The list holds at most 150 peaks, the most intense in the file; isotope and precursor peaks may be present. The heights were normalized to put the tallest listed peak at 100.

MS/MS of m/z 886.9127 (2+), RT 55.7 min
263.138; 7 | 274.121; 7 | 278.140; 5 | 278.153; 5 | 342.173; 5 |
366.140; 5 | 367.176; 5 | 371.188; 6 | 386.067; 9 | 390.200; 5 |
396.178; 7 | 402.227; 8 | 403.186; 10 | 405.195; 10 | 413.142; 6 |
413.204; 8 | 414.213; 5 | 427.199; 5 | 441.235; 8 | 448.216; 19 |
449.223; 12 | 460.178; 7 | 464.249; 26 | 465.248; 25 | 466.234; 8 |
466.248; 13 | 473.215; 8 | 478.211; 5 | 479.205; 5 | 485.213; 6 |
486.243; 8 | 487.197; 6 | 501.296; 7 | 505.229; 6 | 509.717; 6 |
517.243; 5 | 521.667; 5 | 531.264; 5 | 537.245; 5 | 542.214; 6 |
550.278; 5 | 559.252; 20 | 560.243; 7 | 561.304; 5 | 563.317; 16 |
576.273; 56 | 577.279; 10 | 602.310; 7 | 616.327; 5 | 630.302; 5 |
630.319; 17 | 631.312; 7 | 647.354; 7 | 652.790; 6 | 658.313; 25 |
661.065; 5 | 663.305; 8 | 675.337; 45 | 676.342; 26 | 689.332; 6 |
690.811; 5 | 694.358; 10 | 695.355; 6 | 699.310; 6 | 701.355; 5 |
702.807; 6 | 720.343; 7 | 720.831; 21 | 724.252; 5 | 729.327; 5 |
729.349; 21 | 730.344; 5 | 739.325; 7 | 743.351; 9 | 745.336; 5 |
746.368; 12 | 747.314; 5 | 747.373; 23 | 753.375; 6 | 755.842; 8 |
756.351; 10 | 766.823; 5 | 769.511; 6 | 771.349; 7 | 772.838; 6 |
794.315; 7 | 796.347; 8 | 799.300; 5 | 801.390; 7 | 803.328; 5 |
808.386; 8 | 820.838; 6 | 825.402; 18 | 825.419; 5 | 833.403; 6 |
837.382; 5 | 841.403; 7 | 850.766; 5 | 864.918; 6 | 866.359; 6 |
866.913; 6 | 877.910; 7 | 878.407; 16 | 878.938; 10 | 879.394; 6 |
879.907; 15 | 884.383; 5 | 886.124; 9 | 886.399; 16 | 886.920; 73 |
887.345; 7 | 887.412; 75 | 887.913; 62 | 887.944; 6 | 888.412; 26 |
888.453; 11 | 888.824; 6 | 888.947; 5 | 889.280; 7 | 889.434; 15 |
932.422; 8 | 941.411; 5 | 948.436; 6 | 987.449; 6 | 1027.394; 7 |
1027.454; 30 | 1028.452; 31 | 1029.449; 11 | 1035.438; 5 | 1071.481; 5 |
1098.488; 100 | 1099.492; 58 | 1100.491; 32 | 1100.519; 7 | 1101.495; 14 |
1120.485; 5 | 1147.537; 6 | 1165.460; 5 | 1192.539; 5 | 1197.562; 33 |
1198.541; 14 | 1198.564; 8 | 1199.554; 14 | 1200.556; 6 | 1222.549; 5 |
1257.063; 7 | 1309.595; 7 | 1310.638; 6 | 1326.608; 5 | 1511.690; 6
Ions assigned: 278.153 y2 | 464.249 y4 | 563.317 y5 | 694.358 y6 | 825.402 y7 | 1027.454 y9 | 1098.488 y10 | 1197.562 y11 | 663.305 y12²⁺ | 720.343 y13²⁺ | 755.842 y14²⁺ | 837.382 y15²⁺ | 263.138 b2 | 448.216 b4 | 576.273 b5 | 675.337 b6 | 746.368 b7 | 833.403 b8 | 948.436 b9 | 1309.595 b12 | 808.386 y7-NH3 | 505.229 y9-H2O²⁺ | 559.252 b5-NH3 | 658.313 b6-NH3 | 729.349 b7-NH3 | 877.910 prec-H2O²⁺ | 878.407 prec-NH3²⁺ | 886.920 prec²⁺ | 342.173 int(NQV) | 577.279 b5 iso1 | 676.342 b6 iso1 | 1028.452 y9 iso1 | 1029.449 y9 iso2 | 1099.492 y10 iso1 | 1100.491 y10 iso2 | 1101.495 y10 iso3 | 1198.564 y11 iso1
Ranking:
- VYANQVASDMMVSVMK (0.99)
Chemical formula: C75H125N19O24S3 | Calculated monoisotopic mass: 1771.8307 Da | Error: -11.2 ppm | Explained intensity: 45% | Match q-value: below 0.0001 | Measured neutral mass: 1771.811 Da | Termini: one end was not made by the enzyme | Residues whose order the peaks leave open: S13-V14, M15-K16

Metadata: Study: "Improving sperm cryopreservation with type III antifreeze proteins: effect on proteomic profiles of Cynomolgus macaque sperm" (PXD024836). Sample details: organism: Macaca fascicularis; material: sperm. The peptides result from digestion with trypsin. Spectra from timsTOF Pro.